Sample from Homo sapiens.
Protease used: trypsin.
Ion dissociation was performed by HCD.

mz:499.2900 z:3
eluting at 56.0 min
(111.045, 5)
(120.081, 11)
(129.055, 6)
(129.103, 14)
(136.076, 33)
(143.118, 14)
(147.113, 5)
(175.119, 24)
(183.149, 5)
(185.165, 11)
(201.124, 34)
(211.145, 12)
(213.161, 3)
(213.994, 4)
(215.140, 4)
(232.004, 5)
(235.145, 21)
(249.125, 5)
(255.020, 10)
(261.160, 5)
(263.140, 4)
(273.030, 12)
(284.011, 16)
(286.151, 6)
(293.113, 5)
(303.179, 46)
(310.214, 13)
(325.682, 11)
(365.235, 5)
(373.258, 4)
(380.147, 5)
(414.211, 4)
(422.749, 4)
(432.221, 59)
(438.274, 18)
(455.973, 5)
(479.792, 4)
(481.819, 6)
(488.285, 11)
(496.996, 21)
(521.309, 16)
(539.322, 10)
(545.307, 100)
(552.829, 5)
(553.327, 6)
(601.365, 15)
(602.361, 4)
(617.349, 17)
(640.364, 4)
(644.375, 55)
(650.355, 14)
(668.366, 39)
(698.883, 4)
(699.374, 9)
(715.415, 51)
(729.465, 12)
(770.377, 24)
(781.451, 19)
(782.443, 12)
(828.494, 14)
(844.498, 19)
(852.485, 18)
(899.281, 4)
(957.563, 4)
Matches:
  PLVQTELAVLEQR, probability 0.99
Mods: none
Elemental formula: C66H114N18O21
Explained intensity: 56%
Bond coverage: 11 of 12
Stretches of unproven order: P1-L2
Annotated peaks: 175.119 -> y1 | 303.179 -> y2 | 432.221 -> y3 | 545.307 -> y4 | 644.375 -> y5 | 715.415 -> y6 | 828.494 -> y7 | 211.145 -> b2 | 310.214 -> b3 | 438.274 -> b4 | 539.322 -> b5 | 668.366 -> b6 | 781.451 -> b7 | 852.485 -> b8 | 286.151 -> y2-NH3 | 414.211 -> y3-H2O | 521.309 -> b5-H2O | 650.355 -> b6-H2O | 183.149 -> a2 | 185.165 -> int(LV-CO) | 213.161 -> int(LV)